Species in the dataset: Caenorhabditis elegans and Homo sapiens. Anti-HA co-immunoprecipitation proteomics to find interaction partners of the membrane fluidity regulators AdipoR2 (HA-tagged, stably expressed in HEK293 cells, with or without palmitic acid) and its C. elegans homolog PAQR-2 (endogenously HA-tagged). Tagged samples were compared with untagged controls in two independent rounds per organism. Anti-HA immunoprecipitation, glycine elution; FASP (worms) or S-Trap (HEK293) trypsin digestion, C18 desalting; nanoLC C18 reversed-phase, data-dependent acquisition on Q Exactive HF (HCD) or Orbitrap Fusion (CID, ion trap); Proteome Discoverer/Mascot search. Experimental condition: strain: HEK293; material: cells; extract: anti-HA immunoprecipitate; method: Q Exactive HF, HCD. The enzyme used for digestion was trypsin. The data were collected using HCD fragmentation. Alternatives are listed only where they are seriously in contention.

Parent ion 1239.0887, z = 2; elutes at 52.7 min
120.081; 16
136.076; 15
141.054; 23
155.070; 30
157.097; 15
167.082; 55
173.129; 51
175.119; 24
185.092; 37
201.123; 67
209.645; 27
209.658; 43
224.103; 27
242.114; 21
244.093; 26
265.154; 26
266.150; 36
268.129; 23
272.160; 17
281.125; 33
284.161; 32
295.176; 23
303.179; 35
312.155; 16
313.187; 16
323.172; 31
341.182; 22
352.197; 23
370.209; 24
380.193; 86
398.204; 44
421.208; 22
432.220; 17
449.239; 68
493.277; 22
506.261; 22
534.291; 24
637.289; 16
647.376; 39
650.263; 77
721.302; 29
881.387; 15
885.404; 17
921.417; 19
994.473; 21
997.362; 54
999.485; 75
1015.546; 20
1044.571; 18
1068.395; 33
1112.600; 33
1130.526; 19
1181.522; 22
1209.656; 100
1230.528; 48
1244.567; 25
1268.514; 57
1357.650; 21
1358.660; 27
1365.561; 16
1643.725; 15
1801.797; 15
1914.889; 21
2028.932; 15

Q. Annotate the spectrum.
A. y2+ +VF at 265.154, y4+ +PS at 449.239, y5+ +G at 506.261, y10+ at 1015.546, y11+ +P at 1112.600, y12+ +P at 1209.656, b2+ +TV at 201.123, b3+ +A at 272.160, b9+ at 921.417, b12+ +PTC[Methylthio] at 1268.514, b13+ +P at 1365.561, b17+ at 1801.797, b18+ +L at 1914.889, b20+ +GG at 2028.932, a2+ at 173.129, int(GPS-H2O) at 224.103, int(GPS) at 242.114, int(PSV-H2O) at 266.150, int(PSV) at 284.161, int(SKP-H2O) at 295.176, int(SKP) at 313.187, int(GPSV) at 341.182, int(PPPE) at 421.208, int(PPPEL) at 534.291, int(PPPELL) at 647.376, int(PSTC[Methylthio]SK) at 650.263, F immonium at 120.081

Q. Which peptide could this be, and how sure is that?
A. TVAPSTC[Methylthio]SKPTC[Methylthio]PPPELLGGPSVF, probability 99%